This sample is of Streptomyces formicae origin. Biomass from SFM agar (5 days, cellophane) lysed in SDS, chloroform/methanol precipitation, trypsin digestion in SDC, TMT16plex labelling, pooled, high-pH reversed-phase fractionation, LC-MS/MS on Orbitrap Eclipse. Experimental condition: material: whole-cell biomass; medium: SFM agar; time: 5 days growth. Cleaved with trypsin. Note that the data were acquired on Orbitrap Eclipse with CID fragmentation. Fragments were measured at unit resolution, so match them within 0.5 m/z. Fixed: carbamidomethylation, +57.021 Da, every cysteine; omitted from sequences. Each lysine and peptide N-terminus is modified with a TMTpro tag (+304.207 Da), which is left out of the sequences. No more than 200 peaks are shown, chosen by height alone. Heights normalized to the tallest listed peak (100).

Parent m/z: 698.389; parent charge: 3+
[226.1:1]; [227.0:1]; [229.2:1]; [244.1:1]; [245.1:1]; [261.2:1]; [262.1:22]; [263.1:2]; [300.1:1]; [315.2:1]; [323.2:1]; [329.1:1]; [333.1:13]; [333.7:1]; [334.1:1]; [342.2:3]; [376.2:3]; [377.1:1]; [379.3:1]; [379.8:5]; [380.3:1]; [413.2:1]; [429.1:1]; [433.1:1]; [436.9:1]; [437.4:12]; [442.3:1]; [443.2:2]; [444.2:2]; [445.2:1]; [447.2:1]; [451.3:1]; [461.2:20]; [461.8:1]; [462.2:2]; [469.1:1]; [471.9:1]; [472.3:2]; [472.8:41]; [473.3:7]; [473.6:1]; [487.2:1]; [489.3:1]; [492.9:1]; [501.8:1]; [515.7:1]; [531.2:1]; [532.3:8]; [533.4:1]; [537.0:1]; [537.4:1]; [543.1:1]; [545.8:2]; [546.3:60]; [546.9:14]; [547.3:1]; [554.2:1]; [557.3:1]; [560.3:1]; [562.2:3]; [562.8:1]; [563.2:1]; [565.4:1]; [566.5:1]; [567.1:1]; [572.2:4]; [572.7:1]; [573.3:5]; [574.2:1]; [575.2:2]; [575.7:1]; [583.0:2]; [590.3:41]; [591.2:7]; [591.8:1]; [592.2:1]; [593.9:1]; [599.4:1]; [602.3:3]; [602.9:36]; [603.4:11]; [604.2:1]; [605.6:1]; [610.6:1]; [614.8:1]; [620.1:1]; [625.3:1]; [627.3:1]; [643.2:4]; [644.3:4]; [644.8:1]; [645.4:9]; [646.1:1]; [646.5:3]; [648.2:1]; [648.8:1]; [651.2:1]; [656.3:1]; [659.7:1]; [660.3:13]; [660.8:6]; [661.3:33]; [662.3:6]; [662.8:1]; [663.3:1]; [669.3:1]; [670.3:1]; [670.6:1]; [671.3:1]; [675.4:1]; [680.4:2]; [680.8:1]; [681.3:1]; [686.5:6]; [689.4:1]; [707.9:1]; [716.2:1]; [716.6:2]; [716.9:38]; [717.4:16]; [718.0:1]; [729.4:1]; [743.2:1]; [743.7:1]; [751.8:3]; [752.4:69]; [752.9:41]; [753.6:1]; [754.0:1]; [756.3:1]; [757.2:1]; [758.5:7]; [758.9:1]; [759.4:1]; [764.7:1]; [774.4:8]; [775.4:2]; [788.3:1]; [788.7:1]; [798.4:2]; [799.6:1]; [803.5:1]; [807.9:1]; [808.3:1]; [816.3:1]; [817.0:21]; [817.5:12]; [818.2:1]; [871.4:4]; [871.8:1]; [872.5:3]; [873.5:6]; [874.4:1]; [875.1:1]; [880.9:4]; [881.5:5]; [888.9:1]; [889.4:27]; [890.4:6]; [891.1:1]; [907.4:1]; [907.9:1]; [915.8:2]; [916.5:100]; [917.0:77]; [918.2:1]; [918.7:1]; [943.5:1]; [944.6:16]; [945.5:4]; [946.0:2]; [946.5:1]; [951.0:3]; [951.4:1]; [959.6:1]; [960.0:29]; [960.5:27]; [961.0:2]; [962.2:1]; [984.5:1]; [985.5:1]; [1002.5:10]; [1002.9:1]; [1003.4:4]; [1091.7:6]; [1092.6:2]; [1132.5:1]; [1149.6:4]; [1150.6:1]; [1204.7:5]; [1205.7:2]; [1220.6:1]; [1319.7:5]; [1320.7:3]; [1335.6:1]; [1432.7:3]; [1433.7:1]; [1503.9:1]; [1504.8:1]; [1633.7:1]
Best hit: GAVLLDAFLDLAEQASR (near certain)
Mods: only the fixed ones | Calculated mass: 2092.1489 Da | Matched intensity: 67% | Bonds covered: 14 of 16 | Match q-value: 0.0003 | Protein: Transcriptional regulator, TetR family (KY5_2280c, A0A291Q6X3) | Taxon: Streptomyces formicae | Precursor neutral mass: 2092.145 Da
What each peak is:
262.1: y_2+
333.1: y_3+
437.4: b_6++
444.2: y_4-NH3+
445.2: y_4-NH3+ 13C
461.2: y_4+
472.8: b_7++
532.3: b_3+
533.4: b_3+ 13C
546.3: b_8++
572.2: y_5-H2O+
573.3: y_5-NH3+
574.2: y_5-NH3+ 13C
575.2: y_10++
590.3: y_5+
591.2: y_5+ 13C
602.9: b_9++
643.2: y_6-H2O+
644.3: y_6-NH3+
645.4: b_4+
660.3: b_10++
661.3: y_6+
662.3: y_6+ 13C
716.9: b_11++
752.4: b_12++
758.5: b_5+
774.4: y_7+
775.4: y_7+ 13C
817.0: b_13++
871.4: y_8-H2O+
873.5: b_6+
874.4: b_6+ 13C
880.9: b_14++
889.4: y_8+
890.4: y_8+ 13C
916.5: b_15++
944.6: b_7+
945.5: b_7+ 13C
951.0: b_16-H2O++
960.0: b_16++
1002.5: y_9+
1091.7: b_8+
1092.6: b_8+ 13C
1149.6: y_10+
1150.6: y_10+ 13C
1204.7: b_9+
1205.7: b_9+ 13C
1319.7: b_10+
1320.7: b_10+ 13C
1432.7: b_11+
1433.7: b_11+ 13C